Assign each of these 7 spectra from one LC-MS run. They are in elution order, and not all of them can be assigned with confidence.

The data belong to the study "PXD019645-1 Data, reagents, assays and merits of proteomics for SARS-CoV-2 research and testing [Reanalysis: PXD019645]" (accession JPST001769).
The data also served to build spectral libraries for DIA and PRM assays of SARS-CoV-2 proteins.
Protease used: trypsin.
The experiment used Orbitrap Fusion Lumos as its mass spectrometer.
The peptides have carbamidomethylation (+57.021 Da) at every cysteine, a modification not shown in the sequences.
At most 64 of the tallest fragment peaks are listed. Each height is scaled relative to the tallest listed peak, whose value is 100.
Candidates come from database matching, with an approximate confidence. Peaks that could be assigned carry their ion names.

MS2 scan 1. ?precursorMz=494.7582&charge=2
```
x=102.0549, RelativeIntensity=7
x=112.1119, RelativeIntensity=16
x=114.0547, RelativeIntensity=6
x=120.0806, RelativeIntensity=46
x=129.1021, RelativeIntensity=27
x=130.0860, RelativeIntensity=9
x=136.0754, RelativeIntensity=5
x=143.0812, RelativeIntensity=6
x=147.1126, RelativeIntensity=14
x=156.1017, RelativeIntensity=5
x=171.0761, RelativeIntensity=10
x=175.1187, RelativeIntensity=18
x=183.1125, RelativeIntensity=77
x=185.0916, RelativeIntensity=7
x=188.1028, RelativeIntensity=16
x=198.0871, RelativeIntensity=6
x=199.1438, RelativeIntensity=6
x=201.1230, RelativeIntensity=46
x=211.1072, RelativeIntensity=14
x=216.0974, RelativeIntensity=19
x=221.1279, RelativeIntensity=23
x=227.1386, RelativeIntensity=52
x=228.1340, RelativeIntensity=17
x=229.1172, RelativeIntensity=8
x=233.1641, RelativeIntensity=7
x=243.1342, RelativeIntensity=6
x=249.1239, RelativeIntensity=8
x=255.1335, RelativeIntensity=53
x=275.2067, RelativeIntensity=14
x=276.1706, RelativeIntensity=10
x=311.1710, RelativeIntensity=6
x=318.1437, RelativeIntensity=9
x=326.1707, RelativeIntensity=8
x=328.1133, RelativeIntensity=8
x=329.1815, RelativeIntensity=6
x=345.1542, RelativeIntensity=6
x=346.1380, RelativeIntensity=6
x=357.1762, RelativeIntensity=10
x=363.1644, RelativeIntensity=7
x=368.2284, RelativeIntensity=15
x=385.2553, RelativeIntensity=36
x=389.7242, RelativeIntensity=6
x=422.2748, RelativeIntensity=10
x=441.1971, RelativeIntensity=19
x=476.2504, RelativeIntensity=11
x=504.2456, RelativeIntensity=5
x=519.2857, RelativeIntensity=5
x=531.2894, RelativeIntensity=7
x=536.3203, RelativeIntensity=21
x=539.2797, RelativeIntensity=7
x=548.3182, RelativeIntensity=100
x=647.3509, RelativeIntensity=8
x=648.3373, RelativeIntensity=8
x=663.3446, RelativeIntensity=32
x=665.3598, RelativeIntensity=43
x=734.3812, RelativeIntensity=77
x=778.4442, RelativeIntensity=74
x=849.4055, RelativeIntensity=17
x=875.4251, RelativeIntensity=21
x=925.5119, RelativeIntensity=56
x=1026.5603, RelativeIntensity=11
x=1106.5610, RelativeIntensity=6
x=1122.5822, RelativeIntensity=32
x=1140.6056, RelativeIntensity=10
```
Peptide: not identified

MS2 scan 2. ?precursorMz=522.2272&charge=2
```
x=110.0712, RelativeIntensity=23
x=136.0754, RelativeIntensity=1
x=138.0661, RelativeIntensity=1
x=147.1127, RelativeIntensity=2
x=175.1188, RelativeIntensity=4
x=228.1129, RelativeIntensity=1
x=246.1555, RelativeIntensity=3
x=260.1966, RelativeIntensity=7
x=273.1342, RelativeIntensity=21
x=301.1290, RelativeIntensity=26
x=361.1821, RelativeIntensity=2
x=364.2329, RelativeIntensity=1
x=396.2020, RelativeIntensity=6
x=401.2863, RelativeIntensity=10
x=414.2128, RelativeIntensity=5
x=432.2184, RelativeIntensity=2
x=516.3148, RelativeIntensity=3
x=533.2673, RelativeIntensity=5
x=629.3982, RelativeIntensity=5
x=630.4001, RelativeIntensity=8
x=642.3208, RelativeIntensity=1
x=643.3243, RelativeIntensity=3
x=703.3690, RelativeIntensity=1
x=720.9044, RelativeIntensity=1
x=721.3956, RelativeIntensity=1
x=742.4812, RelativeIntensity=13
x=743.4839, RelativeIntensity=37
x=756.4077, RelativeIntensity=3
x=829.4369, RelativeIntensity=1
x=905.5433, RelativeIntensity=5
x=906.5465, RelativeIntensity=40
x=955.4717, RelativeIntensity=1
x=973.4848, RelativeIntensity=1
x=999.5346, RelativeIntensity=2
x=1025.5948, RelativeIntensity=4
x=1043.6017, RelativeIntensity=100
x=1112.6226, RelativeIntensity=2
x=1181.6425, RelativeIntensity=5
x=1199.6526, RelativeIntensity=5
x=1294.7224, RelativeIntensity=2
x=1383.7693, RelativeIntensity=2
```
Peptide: unassigned

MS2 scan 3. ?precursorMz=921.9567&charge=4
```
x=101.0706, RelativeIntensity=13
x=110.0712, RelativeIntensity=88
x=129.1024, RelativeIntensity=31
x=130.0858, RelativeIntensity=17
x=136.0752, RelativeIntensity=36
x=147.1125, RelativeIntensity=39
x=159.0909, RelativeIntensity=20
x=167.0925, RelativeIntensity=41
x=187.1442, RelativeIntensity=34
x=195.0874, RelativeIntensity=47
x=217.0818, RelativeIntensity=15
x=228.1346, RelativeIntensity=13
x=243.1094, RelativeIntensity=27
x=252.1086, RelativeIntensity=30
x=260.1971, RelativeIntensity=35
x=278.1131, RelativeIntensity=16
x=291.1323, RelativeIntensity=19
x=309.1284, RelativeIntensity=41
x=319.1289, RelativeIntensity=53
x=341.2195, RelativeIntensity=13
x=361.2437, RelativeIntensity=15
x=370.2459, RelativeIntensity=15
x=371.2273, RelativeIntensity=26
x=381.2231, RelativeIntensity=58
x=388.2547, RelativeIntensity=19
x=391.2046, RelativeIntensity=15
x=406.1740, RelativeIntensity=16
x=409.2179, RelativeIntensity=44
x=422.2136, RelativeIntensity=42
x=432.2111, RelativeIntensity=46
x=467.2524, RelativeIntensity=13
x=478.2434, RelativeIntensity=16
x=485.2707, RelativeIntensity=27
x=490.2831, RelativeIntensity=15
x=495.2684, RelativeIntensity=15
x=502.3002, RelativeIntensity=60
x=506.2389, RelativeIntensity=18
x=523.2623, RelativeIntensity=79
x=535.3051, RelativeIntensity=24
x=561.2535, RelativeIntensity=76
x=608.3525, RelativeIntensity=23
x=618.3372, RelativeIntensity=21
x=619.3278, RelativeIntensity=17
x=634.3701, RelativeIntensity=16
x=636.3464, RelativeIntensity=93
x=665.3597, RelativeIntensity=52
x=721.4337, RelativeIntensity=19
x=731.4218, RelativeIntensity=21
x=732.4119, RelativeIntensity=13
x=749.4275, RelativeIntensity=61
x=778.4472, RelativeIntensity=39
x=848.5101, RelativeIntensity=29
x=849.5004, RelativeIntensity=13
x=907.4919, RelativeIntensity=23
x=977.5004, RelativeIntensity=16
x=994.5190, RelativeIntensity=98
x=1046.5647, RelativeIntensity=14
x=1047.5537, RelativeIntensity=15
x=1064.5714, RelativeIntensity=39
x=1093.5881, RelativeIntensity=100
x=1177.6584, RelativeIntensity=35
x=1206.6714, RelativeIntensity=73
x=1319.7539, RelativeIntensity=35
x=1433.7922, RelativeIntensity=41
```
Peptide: unassigned

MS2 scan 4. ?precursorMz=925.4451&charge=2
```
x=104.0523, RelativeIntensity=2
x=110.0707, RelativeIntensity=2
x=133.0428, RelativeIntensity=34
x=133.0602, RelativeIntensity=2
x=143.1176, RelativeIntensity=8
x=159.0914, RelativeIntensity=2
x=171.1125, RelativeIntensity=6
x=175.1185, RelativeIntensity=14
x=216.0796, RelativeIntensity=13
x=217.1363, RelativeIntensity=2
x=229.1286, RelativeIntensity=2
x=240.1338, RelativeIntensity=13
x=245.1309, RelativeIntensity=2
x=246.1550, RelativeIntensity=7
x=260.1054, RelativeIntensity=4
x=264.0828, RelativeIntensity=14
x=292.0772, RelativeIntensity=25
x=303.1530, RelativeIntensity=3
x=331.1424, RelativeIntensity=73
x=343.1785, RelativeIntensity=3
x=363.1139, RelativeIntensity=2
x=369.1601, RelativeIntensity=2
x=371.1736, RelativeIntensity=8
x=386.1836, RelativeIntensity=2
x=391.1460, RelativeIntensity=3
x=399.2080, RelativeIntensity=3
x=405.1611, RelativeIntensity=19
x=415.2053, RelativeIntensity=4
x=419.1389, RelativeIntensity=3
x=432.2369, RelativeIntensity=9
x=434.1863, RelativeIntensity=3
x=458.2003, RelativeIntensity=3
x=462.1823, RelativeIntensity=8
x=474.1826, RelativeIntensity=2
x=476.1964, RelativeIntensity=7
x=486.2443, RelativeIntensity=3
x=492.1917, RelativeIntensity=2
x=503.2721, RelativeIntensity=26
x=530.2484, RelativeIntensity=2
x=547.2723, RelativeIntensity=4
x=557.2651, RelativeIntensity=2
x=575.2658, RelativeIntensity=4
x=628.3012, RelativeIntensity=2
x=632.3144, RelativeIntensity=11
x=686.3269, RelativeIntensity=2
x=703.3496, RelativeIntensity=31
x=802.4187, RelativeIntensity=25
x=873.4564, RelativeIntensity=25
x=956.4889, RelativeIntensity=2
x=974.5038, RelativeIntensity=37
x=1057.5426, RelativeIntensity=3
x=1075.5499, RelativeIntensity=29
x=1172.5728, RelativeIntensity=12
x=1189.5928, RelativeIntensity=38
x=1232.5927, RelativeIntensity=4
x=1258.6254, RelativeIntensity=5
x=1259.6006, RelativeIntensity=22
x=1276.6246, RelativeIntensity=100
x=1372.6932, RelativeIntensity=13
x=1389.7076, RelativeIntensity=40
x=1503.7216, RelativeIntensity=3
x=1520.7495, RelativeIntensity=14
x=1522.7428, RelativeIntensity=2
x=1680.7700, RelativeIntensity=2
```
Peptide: none found

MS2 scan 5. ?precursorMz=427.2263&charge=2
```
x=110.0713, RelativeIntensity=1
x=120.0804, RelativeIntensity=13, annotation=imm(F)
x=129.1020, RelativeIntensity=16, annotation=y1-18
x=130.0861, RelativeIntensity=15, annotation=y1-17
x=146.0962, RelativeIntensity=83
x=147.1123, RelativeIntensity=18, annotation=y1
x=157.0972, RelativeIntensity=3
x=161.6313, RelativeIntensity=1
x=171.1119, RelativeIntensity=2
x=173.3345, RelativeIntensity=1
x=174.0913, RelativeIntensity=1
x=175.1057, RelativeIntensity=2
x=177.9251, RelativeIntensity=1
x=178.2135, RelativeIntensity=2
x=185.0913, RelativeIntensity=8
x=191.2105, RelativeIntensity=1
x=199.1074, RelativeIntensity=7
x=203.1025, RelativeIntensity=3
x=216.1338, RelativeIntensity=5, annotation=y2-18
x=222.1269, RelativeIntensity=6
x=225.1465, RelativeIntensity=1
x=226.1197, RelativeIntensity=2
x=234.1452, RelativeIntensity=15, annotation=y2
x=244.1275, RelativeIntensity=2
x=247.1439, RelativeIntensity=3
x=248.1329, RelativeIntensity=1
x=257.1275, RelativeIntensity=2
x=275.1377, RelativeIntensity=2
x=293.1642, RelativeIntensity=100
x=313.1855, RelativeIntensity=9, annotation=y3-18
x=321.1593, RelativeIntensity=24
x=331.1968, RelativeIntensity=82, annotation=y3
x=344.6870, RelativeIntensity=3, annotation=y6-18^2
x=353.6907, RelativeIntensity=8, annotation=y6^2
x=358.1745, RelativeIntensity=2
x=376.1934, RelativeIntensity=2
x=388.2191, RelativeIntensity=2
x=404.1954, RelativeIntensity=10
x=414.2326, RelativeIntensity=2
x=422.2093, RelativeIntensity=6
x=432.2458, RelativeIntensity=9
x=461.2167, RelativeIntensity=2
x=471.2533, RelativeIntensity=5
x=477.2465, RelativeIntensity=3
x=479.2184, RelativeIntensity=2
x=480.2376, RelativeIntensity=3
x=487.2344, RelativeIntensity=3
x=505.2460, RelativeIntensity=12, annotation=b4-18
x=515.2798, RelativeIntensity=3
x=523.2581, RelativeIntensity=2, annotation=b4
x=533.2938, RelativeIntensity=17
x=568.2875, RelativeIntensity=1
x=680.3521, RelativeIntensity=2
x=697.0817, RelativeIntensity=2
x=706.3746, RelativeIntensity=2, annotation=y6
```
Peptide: FFDLPSK
Assignment confidence: long shot

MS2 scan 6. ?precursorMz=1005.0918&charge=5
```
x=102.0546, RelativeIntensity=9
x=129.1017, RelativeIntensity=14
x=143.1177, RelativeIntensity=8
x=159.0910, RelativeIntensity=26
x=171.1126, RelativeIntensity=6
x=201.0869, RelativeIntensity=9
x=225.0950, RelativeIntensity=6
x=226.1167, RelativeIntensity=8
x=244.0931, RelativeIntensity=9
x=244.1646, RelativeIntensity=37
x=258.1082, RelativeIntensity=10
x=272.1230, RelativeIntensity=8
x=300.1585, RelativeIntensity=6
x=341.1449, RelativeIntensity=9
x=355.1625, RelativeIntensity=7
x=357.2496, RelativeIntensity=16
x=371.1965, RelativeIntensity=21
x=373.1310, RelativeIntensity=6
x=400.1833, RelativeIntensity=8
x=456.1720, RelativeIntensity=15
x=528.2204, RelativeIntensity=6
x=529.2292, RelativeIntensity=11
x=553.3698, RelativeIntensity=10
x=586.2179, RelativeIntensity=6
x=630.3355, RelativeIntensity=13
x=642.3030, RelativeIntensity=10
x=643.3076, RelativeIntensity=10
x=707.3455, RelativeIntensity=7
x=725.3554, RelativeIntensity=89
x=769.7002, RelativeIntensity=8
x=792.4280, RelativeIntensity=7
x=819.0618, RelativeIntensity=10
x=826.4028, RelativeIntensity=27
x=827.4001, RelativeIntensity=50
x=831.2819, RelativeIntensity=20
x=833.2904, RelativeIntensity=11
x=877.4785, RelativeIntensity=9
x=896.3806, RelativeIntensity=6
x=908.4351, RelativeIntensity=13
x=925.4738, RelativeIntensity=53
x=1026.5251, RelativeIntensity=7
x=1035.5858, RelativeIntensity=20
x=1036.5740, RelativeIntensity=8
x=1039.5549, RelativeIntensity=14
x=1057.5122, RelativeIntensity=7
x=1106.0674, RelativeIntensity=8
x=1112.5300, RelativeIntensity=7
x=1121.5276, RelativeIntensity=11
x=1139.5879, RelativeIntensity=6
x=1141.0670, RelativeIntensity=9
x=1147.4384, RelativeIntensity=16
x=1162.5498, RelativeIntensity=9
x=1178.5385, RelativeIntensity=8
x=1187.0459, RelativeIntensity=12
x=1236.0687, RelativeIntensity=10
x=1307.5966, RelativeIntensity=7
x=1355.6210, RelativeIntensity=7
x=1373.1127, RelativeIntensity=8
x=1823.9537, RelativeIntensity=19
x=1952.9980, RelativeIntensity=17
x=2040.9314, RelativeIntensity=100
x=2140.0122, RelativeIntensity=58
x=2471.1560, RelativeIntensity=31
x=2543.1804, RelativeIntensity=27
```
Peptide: unidentified

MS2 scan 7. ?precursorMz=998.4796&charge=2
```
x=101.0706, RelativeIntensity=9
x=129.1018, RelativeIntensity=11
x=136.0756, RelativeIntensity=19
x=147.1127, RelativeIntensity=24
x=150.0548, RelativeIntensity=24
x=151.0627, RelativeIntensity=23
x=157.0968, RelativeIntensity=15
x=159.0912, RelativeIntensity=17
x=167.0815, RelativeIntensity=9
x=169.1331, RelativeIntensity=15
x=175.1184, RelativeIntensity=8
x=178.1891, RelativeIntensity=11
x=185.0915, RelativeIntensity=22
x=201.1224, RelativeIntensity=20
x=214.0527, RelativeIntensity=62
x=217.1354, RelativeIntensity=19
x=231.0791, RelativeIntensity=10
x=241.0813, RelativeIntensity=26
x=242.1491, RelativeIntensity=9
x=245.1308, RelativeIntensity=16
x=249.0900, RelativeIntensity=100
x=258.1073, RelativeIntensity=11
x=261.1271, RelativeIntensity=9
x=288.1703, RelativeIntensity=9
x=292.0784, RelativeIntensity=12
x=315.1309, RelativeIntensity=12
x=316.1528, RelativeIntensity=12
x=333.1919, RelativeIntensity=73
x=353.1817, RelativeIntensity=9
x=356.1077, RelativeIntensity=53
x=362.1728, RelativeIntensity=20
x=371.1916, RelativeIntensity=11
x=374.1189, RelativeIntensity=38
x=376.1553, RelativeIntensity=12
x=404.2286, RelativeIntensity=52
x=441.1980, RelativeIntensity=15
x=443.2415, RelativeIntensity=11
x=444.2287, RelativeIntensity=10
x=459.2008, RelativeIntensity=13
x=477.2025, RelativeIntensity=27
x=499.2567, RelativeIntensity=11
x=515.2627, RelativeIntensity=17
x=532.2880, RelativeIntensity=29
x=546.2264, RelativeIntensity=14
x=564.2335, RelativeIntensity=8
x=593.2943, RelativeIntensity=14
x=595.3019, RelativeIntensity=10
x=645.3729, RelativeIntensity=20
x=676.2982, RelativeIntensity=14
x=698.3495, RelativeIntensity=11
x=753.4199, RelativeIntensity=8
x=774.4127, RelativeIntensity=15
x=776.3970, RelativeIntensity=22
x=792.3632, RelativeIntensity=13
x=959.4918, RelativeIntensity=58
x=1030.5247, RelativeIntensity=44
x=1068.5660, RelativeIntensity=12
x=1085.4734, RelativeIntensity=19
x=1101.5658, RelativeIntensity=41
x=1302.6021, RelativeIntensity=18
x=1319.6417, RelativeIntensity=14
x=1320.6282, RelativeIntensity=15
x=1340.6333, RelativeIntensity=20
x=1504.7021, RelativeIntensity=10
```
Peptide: unassigned